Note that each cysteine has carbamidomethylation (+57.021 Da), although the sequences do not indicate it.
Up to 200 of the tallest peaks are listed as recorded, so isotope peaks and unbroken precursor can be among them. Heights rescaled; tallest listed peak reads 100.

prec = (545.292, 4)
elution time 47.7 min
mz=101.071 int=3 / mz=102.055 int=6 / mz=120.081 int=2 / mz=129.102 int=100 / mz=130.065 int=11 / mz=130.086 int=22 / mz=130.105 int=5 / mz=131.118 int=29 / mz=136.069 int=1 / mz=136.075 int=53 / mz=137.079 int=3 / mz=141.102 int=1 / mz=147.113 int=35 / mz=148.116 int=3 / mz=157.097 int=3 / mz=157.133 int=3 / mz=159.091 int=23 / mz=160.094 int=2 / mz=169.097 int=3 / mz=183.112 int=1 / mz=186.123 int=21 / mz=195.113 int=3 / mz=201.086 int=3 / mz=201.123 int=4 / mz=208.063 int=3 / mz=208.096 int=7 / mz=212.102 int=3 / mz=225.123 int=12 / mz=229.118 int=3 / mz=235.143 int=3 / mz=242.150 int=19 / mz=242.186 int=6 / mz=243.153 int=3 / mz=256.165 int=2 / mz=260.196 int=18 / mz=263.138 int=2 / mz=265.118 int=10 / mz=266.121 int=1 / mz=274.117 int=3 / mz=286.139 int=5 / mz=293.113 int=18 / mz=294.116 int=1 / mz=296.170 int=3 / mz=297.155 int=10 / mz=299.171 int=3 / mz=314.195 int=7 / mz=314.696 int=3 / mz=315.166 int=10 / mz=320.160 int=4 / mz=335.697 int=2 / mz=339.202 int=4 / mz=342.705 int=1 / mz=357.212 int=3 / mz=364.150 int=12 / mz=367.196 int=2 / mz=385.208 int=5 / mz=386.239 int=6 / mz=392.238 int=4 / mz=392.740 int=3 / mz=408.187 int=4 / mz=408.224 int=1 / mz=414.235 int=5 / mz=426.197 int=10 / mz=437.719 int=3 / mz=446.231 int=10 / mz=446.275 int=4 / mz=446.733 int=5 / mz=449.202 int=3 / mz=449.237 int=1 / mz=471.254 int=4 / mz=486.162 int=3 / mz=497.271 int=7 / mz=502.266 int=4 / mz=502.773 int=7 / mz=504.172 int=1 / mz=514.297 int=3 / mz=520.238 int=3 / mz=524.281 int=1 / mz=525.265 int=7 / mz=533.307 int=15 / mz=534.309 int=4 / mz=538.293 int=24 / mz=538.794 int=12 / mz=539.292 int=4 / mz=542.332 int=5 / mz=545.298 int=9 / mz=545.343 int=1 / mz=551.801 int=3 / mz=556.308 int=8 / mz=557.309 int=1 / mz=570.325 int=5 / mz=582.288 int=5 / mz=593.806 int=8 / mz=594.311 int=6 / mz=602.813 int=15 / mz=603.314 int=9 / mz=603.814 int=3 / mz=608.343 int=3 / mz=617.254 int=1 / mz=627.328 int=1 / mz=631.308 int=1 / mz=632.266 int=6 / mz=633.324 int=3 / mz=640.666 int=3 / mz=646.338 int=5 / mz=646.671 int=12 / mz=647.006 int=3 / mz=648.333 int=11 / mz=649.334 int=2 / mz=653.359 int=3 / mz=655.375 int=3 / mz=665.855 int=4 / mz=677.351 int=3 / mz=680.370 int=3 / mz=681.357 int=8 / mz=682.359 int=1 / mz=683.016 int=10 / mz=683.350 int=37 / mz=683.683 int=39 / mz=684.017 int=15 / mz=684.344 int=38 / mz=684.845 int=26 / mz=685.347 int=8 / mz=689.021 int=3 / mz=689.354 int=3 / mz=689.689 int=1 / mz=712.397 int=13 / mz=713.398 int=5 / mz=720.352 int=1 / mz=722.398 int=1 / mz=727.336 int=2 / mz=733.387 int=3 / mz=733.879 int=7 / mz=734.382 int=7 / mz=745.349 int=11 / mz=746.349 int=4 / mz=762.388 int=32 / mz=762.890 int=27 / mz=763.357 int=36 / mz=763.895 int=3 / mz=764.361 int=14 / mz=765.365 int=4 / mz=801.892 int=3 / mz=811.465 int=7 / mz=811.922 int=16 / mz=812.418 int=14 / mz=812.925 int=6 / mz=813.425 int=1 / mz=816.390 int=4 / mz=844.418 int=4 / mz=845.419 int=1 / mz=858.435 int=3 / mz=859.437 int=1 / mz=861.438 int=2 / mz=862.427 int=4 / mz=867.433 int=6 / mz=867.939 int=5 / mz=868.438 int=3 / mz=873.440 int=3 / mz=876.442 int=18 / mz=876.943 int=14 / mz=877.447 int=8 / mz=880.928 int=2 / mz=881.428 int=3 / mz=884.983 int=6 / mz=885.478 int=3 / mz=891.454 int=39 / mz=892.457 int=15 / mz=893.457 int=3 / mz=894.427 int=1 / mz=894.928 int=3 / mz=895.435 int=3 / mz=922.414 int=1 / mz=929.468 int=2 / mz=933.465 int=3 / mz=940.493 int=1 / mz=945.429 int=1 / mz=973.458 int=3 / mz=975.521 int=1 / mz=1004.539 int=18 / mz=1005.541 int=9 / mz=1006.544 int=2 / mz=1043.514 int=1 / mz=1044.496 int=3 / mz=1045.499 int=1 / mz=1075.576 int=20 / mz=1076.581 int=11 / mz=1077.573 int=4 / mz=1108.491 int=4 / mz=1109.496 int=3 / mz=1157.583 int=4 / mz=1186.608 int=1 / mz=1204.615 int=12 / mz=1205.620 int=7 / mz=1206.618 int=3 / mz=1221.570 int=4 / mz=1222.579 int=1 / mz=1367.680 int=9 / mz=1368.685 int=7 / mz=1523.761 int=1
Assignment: LQGKEVGVYEALKDDSWLK
Match confidence: high
Chemical formula: C99H156N24O31
Calculated mass: 2177.1368 Da
Backbone bonds with an ion: 18 of 18
Protein: Malate dehydrogenase, cytoplasmic (MDH1, P40925)
Residues: 202-220
Taxon: Homo sapiens
Residues the ladder does not order: none
Peaks accounted for: 101.071 immonium Q, 102.055 immonium E, 129.102 y1-H2O+, 130.086 y1-NH3+, 130.105 y1-H2O+ 13C, 136.075 immonium Y, 137.079 immonium Y 13C, 147.113 y1+, 148.116 y1+ 13C, 157.097 int. VG, 159.091 immonium W, 160.094 immonium W 13C, 186.123 int. GK, 201.086 int. EA, 201.123 int. EV-CO, 225.123 b2-NH3+, 229.118 int. EV, 235.143 int. VY-CO, 242.150 b2+, 242.186 y2-H2O+, 243.153 b2+ 13C, 256.165 int. VGV, 260.196 y2+, 263.138 int. VY, 265.118 int. YE-CO, 266.121 int. YE-CO 13C, 274.117 int. SW, 286.139 int. EVG, 293.113 int. YE, 294.116 int. YE 13C, 297.155 int. GKE-H2O, 299.171 b3+, 315.166 int. GKE, 320.160 int. GVY, 339.202 int. KEV-H2O, 357.212 int. KEV, 364.150 int. YEA, 385.208 int. EVGV, 414.235 int. GKEV, 437.719 y7-NH3++, 446.231 y7++, 446.275 y3+, 446.733 y7++ 13C, 449.202 int. GVYE, 502.773 y8++, 504.172 int. DDSW, 533.307 y4+, 534.309 y4+ 13C, 538.293 y9++, 538.794 y9++ 13C, 539.292 y9++ 13C2, 556.308 b5+, 557.309 b5+ 13C, 593.806 y10-H2O++, 594.311 y10-H2O++ 13C, 602.813 y10++, 603.314 y10++ 13C, 603.814 y10++ 13C2, 627.328 y16+++, 631.308 y5-NH3+, 646.338 y17+++, 648.333 y5+, 649.334 y5+ 13C, 655.375 b6+, 684.344 y11++, 684.845 y11++ 13C, 685.347 y11++ 13C2, 689.021 y18+++, 689.354 y18+++ 13C, 689.689 y18+++ 13C2, 712.397 b7+, 713.398 b7+ 13C, 733.879 y12++, 734.382 y12++ 13C, 745.349 y6-H2O+, 746.349 y6-H2O+ 13C, 762.388 y13++, 762.890 y13++ 13C, 763.357 y6+, 764.361 y6+ 13C, 765.365 y6+ 13C2, 811.465 b8+, 811.922 y14++, 812.418 y14++ 13C, 812.925 y14++ 13C2, 813.425 y14++ 13C3, 867.433 y15-H2O++, 867.939 y15-H2O++ 13C, 868.438 y15-H2O++ 13C2, 873.440 y7-H2O+, 876.442 y15++, 876.943 y15++ 13C, 877.447 y15++ 13C2, 891.454 y7+, 892.457 y7+ 13C, 893.457 y7+ 13C2, 940.493 y16++, 1004.539 y8+, 1005.541 y8+ 13C, 1006.544 y8+ 13C2, 1075.576 y9+, 1076.581 y9+ 13C, 1157.583 b11-NH3+, 1186.608 y10-H2O+, 1204.615 y10+, 1205.620 y10+ 13C, 1206.618 y10+ 13C2, 1367.680 y11+, 1368.685 y11+ 13C, 1523.761 y13+

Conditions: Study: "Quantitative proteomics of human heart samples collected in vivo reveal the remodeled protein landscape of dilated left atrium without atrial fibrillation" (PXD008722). Sample from Homo sapiens. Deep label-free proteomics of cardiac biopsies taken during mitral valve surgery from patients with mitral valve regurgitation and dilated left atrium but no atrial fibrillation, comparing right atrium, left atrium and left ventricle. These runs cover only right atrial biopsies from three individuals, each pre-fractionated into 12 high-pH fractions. Experimental condition: material: right atrium biopsy; clinical group: mitral valve regurgitation; fraction: 9. Proteins were proteolysed with trypsin. Mass spectrometer Q Exactive, fragmentation HCD.